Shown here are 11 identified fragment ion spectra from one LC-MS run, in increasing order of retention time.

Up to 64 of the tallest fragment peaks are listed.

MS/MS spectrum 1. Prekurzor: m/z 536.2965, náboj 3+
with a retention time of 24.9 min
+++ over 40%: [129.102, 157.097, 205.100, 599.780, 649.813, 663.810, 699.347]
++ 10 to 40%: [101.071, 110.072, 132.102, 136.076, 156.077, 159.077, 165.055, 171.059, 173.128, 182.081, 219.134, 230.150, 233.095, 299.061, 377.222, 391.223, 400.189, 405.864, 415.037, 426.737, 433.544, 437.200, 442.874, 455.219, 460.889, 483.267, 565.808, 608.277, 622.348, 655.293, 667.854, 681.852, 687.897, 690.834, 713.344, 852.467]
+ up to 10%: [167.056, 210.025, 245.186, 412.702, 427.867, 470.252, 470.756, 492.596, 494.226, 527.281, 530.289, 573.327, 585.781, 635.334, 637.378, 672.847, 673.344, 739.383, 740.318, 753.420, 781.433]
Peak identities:
101.07  imm. Q
110.07  imm. H
132.10  y1
205.10  a2
233.10  b2
245.19  y2
530.29  precursor-H2O^3
573.33  y9^2
637.38  y10^2
672.85  b11-H2O^2
673.34  b11-NH3^2
681.85  b11^2
687.90  y11^2
753.42  y12^2
Ranking:
1. TMTKIQKHQEHIL, confident, 99%

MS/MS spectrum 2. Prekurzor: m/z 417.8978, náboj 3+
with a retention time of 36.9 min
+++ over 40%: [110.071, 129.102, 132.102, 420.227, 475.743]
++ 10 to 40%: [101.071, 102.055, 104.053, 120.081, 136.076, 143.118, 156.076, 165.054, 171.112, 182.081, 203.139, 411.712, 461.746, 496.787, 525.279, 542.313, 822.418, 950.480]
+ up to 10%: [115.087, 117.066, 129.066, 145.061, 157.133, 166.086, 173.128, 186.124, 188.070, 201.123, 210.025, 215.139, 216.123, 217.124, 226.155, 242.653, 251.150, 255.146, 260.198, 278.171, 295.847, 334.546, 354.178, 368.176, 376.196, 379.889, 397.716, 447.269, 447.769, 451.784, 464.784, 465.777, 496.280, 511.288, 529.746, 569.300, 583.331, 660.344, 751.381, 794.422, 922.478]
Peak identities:
101.07  imm. Q
102.06  imm. E
110.07  imm. H
132.10  y1
203.14  y2
251.15  b2
376.20  b7^2
411.71  b8^2
475.74  b9^2
525.28  b10^2
751.38  b7
794.42  a8
822.42  b8
922.48  a9
950.48  b9
Ranking:
1. HIRASEGAQVAL, confident, 99%

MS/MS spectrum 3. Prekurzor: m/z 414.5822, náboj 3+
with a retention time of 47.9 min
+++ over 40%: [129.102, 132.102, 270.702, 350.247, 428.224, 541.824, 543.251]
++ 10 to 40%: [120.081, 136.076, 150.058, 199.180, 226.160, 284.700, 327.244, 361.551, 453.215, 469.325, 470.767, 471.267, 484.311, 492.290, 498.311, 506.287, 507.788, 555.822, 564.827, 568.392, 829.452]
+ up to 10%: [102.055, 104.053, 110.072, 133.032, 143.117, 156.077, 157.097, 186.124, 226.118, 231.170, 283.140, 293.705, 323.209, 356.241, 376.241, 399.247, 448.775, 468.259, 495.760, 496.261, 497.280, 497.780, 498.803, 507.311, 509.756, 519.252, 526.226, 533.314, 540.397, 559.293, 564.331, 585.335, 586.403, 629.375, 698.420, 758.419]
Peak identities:
132.10  y1
231.17  y2
293.71  y5^2
350.25  y6^2
356.24  RKA internal
376.24  y10^3
399.25  y7-NH3^2
428.22  b4
469.33  IRKA internal
470.77  b8^2
497.28  b9-H2O^2
506.29  b9^2
526.23  b5-NH3
543.25  b5
555.82  b10^2
586.40  y5
Ranking:
1. DGVRDIRKAVL, confident, 99%

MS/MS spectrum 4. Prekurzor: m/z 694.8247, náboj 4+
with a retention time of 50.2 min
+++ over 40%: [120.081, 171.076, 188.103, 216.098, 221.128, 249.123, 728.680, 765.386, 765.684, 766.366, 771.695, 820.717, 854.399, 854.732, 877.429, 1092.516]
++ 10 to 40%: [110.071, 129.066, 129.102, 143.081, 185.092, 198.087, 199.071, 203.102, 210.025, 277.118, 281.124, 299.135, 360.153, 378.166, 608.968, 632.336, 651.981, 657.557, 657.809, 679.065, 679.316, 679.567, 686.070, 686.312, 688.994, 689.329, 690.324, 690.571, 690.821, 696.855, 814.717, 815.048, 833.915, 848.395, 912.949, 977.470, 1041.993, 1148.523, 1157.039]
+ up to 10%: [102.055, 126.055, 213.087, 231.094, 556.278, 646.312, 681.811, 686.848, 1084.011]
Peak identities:
102.06  imm. E
110.07  imm. H
120.08  imm. F
185.09  TT-H2O internal
188.10  a2
198.09  b2-H2O
199.07  b2-NH3
203.10  TT internal
216.10  b2
221.13  TF-CO internal
249.12  TF internal
277.12  FE internal
299.14  b3-H2O
360.15  TFE-H2O internal
378.17  TFE internal
556.28  y13^3
608.97  y15^3
632.34  y10^2
651.98  y16^3
690.32  precursor-H2O^4
690.57  precursor-NH3^4
690.82  precursor-NH3^4 iso1
696.86  y11^2
728.68  y18^3
765.39  y12^2
771.70  y19^3
820.72  y20^3
833.92  y13^2
854.40  y21^3
854.73  y21^3 iso1
877.43  y14^2
912.95  y15^2
977.47  y16^2
1041.99  y17^2
1084.01  y18-NH3^2
1092.52  y18^2
1148.52  y19-NH3^2
1157.04  y19^2
Ranking:
1. NTTFETEEASHHEAC[+57.0215]VRLRPQTY, confident, 99%

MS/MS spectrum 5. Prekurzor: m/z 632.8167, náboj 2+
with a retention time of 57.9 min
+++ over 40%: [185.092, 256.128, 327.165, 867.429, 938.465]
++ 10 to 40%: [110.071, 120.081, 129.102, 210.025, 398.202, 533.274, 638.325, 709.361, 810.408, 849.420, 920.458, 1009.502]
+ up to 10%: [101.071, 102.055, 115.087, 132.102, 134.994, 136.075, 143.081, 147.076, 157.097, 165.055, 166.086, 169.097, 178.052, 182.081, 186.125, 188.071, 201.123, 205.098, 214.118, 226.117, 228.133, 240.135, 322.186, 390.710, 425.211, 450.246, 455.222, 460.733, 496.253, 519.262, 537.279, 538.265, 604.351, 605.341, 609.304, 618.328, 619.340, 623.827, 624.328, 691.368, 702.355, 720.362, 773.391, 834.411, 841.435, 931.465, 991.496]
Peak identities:
101.07  imm. Q
115.09  AA-CO internal
120.08  imm. F
143.08  AA internal
157.10  a2
166.09  y1
185.09  b2
214.12  AAA internal
228.13  a3
256.13  b3
322.19  y2
327.17  b4
398.20  b5
425.21  y8-H2O^2
450.25  y3
455.22  b6
460.73  y9-H2O^2
496.25  y10-H2O^2
519.26  y4-H2O
537.28  y4
538.27  b7-H2O
638.33  y5
709.36  y6
810.41  y7
849.42  y8-H2O
867.43  y8
920.46  y9-H2O
938.47  y9
991.50  y10-H2O
1009.50  y10
Ranking:
1. [+42.0106]-AAAAAGTATSQRF, confident, 99%

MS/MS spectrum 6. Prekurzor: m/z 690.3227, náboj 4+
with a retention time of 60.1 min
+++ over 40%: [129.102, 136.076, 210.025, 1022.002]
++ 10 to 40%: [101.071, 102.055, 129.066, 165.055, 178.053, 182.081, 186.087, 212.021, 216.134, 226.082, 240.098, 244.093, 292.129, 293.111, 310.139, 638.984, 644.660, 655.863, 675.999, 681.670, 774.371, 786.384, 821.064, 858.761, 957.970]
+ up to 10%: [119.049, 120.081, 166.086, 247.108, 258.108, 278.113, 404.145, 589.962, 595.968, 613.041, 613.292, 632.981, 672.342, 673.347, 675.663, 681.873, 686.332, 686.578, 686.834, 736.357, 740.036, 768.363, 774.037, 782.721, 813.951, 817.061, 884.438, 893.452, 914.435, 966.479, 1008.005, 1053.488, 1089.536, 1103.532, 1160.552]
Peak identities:
101.07  imm. Q
102.06  imm. E
136.08  imm. Y
182.08  y1
216.13  b2
226.08  NE-H2O internal
240.10  EQ-H2O internal
244.09  NE internal
258.11  EQ internal
278.11  YN internal
292.13  y2-H2O
293.11  y2-NH3
310.14  y2
595.97  b16^3
638.98  b17^3
681.67  b18^3
774.04  b20^3
774.37  b20^3 iso1
786.38  b14^2
884.44  b16-H2O^2
893.45  b16^2
957.97  b17^2
1022.00  b18^2
1103.53  b19^2
1160.55  b20^2
Ranking:
1. SKEC[+57.0215]PIDRSGRVADLTEQYNEQY, probable, 90%

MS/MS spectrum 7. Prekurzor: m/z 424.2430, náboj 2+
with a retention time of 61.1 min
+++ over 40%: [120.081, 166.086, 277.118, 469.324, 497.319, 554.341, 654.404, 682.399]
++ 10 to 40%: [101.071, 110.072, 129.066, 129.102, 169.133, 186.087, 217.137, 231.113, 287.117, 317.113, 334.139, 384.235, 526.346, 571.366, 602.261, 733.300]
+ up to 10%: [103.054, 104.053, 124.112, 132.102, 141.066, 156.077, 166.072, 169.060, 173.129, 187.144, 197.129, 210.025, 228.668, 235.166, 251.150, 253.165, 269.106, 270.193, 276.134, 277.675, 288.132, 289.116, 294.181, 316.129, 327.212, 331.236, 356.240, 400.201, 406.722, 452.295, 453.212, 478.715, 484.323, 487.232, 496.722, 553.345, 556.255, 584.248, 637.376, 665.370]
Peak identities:
101.07  imm. Q
120.08  imm. F
166.09  y1
186.09  GQ internal
253.17  b2-NH3
270.19  b2
276.13  y2-H2O
277.12  y2-NH3
277.68  b6^2
327.21  b3
334.14  y3-NH3
356.24  a4
384.24  b4
469.32  a5
497.32  b5
526.35  a6
554.34  b6
654.40  a7
665.37  b7-NH3
682.40  b7
Ranking:
1. RLGGIGQF, confident, 99%

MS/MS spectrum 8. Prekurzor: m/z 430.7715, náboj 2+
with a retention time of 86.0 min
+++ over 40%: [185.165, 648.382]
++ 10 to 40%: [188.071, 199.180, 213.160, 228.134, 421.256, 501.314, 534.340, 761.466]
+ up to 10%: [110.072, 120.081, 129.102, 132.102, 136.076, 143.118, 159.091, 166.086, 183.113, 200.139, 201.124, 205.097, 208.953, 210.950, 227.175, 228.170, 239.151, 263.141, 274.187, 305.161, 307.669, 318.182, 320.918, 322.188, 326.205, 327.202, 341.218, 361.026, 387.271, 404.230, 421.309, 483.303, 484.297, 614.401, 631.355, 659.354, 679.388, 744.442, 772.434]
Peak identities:
120.08  imm. F
166.09  y1
185.17  a2
200.14  LN-CO internal
213.16  b2
228.13  LN internal
305.16  y2-NH3
322.19  y2
327.20  b3
341.22  LNI internal
404.23  y3-NH3
421.26  y3
483.30  NIVR internal
534.34  y4
631.36  y5-NH3
648.38  y5
744.44  y6-NH3
761.47  y6
Ranking:
1. VLNIVRF, confident, 98%

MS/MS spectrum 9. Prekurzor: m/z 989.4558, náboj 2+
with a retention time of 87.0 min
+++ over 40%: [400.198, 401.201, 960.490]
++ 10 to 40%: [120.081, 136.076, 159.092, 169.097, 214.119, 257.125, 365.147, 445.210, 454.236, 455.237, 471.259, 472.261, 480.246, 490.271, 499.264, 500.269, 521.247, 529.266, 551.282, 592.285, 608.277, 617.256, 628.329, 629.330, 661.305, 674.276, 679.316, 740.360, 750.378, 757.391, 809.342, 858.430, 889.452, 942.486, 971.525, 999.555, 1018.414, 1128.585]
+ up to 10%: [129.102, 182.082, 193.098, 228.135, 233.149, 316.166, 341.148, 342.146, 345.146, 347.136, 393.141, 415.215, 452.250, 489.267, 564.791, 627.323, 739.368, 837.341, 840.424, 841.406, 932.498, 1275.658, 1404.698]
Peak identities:
120.08  imm. F
136.08  imm. Y
169.10  b2
182.08  y1
228.14  a3
316.17  PAF internal
345.15  y2
393.14  GDGY internal
445.21  PAFE internal
521.25  b5
564.79  b12^2
592.29  b6
608.28  PSHQAS internal
617.26  PAFEGD internal
629.33  b13-H2O^2
661.31  b7-H2O
679.32  b7
889.45  b9
932.50  a10
942.49  b10-H2O
960.49  b10
1018.41  y9
1128.59  b12
1275.66  b13
1404.70  b14
Ranking:
1. APSHQASPLAPAFEGDGYY, confident, 99%

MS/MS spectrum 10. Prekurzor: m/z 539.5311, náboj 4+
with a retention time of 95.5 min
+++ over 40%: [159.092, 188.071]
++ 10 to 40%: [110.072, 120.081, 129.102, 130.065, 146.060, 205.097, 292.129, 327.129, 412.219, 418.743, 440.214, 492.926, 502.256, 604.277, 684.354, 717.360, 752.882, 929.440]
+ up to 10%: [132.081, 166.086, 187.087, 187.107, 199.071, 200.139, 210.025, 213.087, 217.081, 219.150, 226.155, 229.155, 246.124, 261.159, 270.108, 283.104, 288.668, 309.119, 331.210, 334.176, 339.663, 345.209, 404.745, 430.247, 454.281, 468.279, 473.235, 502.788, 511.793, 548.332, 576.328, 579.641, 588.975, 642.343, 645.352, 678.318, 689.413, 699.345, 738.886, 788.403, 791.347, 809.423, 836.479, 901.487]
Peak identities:
110.07  imm. H
120.08  imm. F
159.09  imm. W
187.09  y1-H2O
187.11  VS internal
199.07  b2-H2O
200.14  AK internal
205.10  y1
213.09  PD internal
217.08  b2
226.16  PK internal
261.16  IF internal
270.11  b3-H2O
292.13  y2
334.18  FVS internal
430.25  KGML internal
473.24  b5
502.26  b14^3
576.33  PKNVH internal
588.98  b16^3
604.28  b6
684.35  b13^2
689.41  PKNVHI internal
699.35  b7-H2O
717.36  b7
752.88  b14^2
788.40  y6
809.42  b15^2
929.44  b9
Ranking:
1. DTAKGMLPDPKNVHIFVSW, confident, 99%

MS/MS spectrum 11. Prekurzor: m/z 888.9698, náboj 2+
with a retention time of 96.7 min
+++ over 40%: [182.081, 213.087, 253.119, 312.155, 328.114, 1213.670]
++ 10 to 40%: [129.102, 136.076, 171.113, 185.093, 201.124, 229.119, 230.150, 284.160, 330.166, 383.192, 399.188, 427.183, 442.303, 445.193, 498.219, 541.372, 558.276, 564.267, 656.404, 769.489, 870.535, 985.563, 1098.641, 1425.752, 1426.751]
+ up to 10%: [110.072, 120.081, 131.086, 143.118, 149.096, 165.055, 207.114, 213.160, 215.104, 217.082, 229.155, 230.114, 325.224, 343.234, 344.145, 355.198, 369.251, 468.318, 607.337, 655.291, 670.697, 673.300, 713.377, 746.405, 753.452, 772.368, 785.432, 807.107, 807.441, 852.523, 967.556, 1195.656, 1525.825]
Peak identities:
136.08  imm. Y
143.12  VA-CO internal
171.11  VA internal
182.08  y1
185.09  DP-CO internal
201.12  DL-CO internal
213.09  DP internal
213.16  LV internal
215.10  VD internal
217.08  TD internal
229.12  DL internal
230.15  b2
253.12  y2
312.16  PDV internal
325.22  b3-H2O
328.11  DPD internal
330.17  DLT internal
343.23  b3
344.15  DID internal
383.19  PDVA internal
427.18  DPDV internal
442.30  b4
445.19  DLTD internal
541.37  b5
564.27  y5
607.34  b11^2
656.40  b6
713.38  b13^2
769.49  b7
852.52  b8-H2O
870.54  b8
967.56  b9-H2O
985.56  b9
1098.64  b10
1195.66  b11-H2O
1213.67  b11
1425.75  b13
1426.75  b13 iso1
Ranking:
1. TKLVVDLTDIDPDVAY, confident, 99%

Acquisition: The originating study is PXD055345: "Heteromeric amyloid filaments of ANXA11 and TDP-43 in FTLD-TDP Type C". The origin of the sample is Homo sapiens. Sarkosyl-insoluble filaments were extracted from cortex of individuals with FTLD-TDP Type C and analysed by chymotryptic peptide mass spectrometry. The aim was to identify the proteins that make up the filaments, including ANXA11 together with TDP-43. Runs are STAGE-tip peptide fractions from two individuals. Recorded for this sample: material: prefrontal cortex, sarkosyl-insoluble filament extract; clinical group: FTLD-TDP type C; extract: sarkosyl-insoluble, chymotrypsin digest; fraction: 3. Enzyme: chymotrypsin. Instrument and fragmentation method: Q Exactive Plus, HCD.